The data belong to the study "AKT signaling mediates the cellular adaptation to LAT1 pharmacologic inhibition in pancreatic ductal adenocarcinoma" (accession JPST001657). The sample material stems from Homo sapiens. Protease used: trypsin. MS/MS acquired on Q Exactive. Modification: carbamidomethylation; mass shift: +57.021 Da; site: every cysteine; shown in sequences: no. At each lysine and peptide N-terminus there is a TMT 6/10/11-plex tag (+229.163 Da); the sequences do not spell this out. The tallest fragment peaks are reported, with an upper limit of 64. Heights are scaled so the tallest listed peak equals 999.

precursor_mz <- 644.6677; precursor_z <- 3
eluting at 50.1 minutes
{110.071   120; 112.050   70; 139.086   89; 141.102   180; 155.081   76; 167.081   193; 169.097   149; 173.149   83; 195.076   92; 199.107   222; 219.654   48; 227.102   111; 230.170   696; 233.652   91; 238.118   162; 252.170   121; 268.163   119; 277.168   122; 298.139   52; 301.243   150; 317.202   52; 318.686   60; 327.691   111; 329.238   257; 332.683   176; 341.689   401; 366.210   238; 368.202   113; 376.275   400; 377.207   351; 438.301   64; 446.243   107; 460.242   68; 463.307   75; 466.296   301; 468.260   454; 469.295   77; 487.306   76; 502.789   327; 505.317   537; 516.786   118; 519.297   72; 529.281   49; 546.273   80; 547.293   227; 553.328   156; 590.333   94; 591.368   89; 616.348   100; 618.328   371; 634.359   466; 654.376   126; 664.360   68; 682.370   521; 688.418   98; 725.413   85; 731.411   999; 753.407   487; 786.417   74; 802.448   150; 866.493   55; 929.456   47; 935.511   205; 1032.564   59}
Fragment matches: 376.275 -> y1; 505.317 -> y2; 634.359 -> y3; 731.411 -> y4; 366.210 -> y4++; 802.448 -> y5; 329.238 -> b1; 466.296 -> b2; 233.652 -> b2++; 553.328 -> b3; 277.168 -> b3++; 682.370 -> b4; 341.689 -> b4++; 753.407 -> b5; 377.207 -> b5++; 866.493 -> b6; 487.306 -> y2-H2O; 616.348 -> y3-H2O; 268.163 -> b3-H2O++; 664.360 -> b4-H2O; 332.683 -> b4-H2O++; 368.202 -> b5-H2O++; 935.511 -> b7-H3PO4; 468.260 -> b7-H3PO4++; 1032.564 -> b8-H3PO4; 516.786 -> b8-H3PO4++; 301.243 -> a1; 438.301 -> a2; 654.376 -> a4; 725.413 -> a5; 141.102 -> internal PA-CO; 169.097 -> internal PA; 199.107 -> internal PE-CO; 227.102 -> internal PE; 298.139 -> internal APE; 110.071 -> Imm-H; 230.170 -> whole tag
Candidate: VHSEAIS(+79.97)PAPEEK
Confidence in the match: high, 99%
Chemical formula: C76[13C]8H137N18[15N]2O29P | Monoisotopic mass: 1930.9807 Da | Mass error: +0.3 ppm | Bond coverage: 11 of 12 | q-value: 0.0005 | Species: Homo sapiens | Measured neutral mass: 1930.981 Da | Residues the ladder does not order: S7-P8